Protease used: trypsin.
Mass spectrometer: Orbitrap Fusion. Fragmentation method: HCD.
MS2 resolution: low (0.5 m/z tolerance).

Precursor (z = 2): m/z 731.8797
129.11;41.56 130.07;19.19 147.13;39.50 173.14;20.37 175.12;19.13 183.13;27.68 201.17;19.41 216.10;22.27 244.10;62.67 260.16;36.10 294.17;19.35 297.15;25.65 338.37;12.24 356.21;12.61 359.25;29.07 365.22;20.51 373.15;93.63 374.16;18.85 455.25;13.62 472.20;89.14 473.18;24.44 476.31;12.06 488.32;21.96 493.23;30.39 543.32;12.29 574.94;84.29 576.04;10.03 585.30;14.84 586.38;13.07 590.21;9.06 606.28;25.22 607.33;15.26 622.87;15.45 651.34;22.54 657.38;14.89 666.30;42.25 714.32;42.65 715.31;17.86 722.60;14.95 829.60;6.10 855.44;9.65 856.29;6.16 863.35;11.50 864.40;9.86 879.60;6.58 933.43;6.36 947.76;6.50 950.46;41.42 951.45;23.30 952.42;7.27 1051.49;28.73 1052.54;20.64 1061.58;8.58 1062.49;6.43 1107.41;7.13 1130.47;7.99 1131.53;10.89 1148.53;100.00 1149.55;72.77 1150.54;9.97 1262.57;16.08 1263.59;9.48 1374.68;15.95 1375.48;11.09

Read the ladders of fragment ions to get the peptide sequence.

The precursor has m/z 731.8797 and charge 2+, which gives a neutral mass of 1461.745 Da.

y ions: C-terminus first, starting mass water plus a proton (19.018):
y1 147.13: +128.11 = K/Q
y2 294.17: +147.04 = F
y3 365.22: +71.05 = A
y4 493.23: +128.01 = K/Q
y5 606.28: +113.05 = L/I
y7 863.35: +257.07 = maybe A + W, or E + K/Q, or R + T; order not shown
y8 950.46: +87.11 = S
y9 1051.49: +101.03 = T
y10 1148.53: +97.04 = P
y11 1262.57: +114.04 = N
Step from the last y ion to MH+: 200.18 = maybe A + E, or C + P, or L/I + S, or T + V; order not shown

Reading, N- to C-terminus: [200.18 Da]NPTS[257.07 Da]L(K/Q)AF(K/Q) (unresolved stretches are given as masses). Any L could be I.

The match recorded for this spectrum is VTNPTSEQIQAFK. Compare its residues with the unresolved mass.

200.18: VT, 200.116 by calculation
257.07: EQ, 257.101 by calculation
Its calculated mass is 1461.746 Da, and the precursor gives 1461.745.

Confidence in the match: near certain, 99%
Interpreted peaks: y10 = 1148.53, y10(2+) = 574.94, y10 13C = 1149.55, y1-H2O = 129.11, y8 = 950.46, y1 = 147.13, y4 = 493.23, y9 = 1051.49, b2-H2O = 183.13, b3-H2O = 297.15, y5 = 606.28, y8 13C = 951.45, y9 13C = 1052.54, y3 = 365.22, a2 = 173.14, b2 = 201.17, y2 = 294.17, y11 = 1262.57, y7 = 863.35, y10-NH3 = 1131.53, y11 13C = 1263.59, y10-H2O = 1130.47, y8-NH3 = 933.43